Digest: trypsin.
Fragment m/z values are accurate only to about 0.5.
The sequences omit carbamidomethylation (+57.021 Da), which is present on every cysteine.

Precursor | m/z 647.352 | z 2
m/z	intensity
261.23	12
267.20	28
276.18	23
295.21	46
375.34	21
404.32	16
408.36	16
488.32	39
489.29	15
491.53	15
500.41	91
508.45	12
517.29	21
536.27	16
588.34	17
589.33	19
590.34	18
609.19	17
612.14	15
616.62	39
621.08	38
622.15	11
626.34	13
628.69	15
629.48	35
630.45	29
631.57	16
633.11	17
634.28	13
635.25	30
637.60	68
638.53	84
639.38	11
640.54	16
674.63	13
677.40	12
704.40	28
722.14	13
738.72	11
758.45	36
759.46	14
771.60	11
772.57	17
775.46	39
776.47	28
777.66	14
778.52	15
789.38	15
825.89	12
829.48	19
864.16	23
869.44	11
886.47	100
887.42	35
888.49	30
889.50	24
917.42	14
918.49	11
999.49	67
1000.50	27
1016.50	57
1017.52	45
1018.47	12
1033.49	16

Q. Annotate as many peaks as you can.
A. 261.23 = y(2); 488.32 = y(4); 758.45 = y(7); 829.48 = y(8); 886.47 = y(9); 999.49 = y(10); 500.41 = y(10)^2; 295.21 = b(2); 408.36 = b(3); 536.27 = b(5); 1033.49 = b(10); 869.44 = y(9)-17; 789.38 = b(8)-17; 1016.50 = b(10)-17; 267.20 = a(2); 638.53 = parent-18^2; 489.29 = y(4) isotope; 759.46 = y(7) isotope; 887.42 = y(9) isotope; 1000.50 = y(10) isotope; 1017.52 = b(10)-17 isotope

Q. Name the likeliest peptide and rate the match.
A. FFIGANGVNINK [0.99]